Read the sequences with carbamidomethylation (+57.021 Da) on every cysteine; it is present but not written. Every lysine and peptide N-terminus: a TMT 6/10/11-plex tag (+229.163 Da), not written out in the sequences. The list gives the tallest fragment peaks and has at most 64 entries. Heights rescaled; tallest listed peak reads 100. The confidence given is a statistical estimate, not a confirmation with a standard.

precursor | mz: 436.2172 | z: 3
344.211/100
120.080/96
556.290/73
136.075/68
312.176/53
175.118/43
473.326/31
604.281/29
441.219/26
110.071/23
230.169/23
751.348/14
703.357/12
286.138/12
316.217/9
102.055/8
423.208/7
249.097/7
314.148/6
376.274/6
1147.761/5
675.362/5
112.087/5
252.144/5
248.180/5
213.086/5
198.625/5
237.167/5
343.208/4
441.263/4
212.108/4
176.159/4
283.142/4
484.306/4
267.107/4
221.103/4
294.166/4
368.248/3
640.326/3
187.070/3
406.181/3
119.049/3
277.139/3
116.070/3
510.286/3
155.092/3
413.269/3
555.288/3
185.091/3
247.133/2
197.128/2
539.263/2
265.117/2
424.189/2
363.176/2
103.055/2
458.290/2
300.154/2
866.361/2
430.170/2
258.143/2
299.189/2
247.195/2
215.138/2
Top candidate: NPDFYEHR, high, 99%
Modified residues: only the fixed ones
Theoretical neutral mass: 1305.6305 Da
Explained intensity: 81%
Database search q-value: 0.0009
From protein: Uncharacterized protein (NEMVEDRAFT_v1g231946, A7RKZ0)
Observed mass: 1305.630 Da
Order not fixed by the main ion series: none
Assignments: 344.211 = b_1, 120.080 = Imm-F, 556.290 = b_3, 136.075 = Imm-Y, 312.176 = y_2, 175.118 = y_1, 604.281 = y_4, 441.219 = y_3, 110.071 = Imm-H, 230.169 = intact tag, 751.348 = y_5, 703.357 = b_4, 316.217 = a_1, 102.055 = Imm-E, 423.208 = y_3-H2O, 249.097 = int. EH-H2O, 675.362 = a_4, 112.087 = Imm-R-NH3, 213.086 = int. PD, 441.263 = b_2, 212.108 = y_3-H2O++, 267.107 = int. EH, 294.166 = y_2-H2O, 413.269 = a_2, 185.091 = int. PD-CO, 539.263 = b_3-NH3, 424.189 = y_3-NH3, 430.170 = int. YEH

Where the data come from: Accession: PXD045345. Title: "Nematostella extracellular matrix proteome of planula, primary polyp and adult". Biological source: Nematostella vectensis. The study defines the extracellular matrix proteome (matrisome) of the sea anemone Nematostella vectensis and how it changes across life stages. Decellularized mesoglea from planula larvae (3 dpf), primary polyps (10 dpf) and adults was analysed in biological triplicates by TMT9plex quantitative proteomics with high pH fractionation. Sample conditions: material: decellularized mesoglea (extracellular matrix). The proteins underwent trypsin digestion. MS instrument: Q Exactive.